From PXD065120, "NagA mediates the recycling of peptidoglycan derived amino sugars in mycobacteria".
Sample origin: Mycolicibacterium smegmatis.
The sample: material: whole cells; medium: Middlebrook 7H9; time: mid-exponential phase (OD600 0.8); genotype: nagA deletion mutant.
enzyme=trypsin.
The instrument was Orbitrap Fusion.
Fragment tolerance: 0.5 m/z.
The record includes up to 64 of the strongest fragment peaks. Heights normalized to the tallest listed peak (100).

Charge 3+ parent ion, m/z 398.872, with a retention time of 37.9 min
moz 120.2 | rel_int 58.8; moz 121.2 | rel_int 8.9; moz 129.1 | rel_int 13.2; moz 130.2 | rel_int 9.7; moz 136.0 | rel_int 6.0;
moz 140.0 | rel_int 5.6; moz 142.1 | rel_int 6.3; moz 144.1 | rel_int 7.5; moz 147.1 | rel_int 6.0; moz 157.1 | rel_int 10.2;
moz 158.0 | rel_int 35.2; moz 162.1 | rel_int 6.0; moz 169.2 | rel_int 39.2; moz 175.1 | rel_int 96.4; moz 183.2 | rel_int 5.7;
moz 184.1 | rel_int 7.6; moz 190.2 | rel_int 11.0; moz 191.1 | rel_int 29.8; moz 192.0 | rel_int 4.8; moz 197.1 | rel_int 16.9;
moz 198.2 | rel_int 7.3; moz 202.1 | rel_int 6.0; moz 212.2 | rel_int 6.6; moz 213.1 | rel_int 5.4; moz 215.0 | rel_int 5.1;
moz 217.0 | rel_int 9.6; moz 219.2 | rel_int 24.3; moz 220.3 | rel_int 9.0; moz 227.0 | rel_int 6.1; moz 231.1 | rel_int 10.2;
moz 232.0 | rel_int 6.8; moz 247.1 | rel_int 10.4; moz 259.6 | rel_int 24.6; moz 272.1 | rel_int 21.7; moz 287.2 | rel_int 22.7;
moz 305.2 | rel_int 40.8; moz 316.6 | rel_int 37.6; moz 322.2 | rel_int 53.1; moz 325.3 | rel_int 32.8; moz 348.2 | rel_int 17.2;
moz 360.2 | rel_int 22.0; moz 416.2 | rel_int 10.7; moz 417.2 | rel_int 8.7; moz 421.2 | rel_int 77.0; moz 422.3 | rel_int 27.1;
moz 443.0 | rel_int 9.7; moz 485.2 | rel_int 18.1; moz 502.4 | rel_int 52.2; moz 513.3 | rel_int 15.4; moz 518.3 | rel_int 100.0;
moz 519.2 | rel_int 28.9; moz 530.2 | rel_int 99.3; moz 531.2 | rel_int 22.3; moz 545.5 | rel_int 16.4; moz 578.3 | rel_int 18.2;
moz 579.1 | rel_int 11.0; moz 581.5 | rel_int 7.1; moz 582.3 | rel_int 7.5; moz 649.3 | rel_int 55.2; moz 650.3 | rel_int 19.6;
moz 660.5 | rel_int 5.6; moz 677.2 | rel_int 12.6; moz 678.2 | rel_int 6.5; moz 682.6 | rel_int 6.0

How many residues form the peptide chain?
Peptide length = 10 residues.

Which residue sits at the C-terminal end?
R, arginine.

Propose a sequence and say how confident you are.
SDRGNFPVFR 0.99

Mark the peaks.
120.2 imm. F; 157.1 y1-H2O; 175.1 y1; 259.6 y4(2+); 305.2 y2-NH3; 322.2 y2; 416.2 b4; 421.2 y3; 422.3 y3 M+1; 518.3 y4; 519.2 y4 M+1; 530.2 b5; 531.2 b5 M+1

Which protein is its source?
Leucine--tRNA ligase (leuS, A0R7H5), residues 254 to 263.

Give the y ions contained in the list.
y1, y2, y3 and y4.